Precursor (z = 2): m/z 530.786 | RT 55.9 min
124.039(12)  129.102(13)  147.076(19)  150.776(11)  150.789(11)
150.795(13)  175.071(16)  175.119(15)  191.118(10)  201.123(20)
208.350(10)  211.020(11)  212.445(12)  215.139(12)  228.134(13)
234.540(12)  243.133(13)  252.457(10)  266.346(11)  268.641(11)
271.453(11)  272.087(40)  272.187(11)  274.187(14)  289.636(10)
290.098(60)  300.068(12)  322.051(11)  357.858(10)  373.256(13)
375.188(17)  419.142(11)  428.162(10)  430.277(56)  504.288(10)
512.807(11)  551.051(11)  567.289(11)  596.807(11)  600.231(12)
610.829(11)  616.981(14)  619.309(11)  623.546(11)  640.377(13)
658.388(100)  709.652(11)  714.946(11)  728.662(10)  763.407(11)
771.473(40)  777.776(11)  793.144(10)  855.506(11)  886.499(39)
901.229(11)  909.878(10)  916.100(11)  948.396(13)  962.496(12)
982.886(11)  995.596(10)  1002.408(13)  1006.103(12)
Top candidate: SSDLEVGVVR
Chance of being right: 99%
Formula: C44H77N13O17; Theoretical neutral mass: 1059.5560 Da; Cleavages seen: 7 of 9; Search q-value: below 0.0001; Protein: Proteasome subunit alpha type (CHLRE_17g705400v5, A8IRE2); Location: 211-220
Peak identities: 175.119 y1; 274.187 y2; 373.256 y3; 430.277 y4; 658.388 y6; 771.473 y7; 886.499 y8; 175.071 b2; 290.098 b3; 640.377 y6-H2O; 272.087 b3-H2O; 147.076 a2; 215.139 LE-CO internal; 243.133 LE internal

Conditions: This sample is of Chlamydomonas reinhardtii origin. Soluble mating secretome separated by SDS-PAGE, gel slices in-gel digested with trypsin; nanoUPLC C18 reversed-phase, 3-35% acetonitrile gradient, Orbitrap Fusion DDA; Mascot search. The sample: material: soluble secretome of mating gametes; extract: SDS-PAGE gel slice, tryptic digest. The proteins had been digested by trypsin. The measurements were made on Orbitrap Fusion.